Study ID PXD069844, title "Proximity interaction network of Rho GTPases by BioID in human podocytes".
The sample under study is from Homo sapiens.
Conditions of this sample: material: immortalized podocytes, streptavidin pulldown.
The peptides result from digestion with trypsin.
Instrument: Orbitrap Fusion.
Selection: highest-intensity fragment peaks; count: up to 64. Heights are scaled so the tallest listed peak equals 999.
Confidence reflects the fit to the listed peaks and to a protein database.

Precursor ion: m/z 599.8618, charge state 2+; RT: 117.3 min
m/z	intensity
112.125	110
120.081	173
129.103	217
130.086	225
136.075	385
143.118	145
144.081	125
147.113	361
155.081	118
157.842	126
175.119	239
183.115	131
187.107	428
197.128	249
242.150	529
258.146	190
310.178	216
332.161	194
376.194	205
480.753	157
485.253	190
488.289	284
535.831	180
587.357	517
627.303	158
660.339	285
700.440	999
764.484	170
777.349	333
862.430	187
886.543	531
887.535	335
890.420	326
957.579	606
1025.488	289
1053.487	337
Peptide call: GALAK[Carboxymethyl]LVEAIR 75%
Observed mass: 1197.709 Da
Ions assigned:
700.440	y6+
957.579	y8+
886.543	y7+
242.150	b3+
587.357	y5+
488.289	y4+
175.119	y1+
535.831	y9++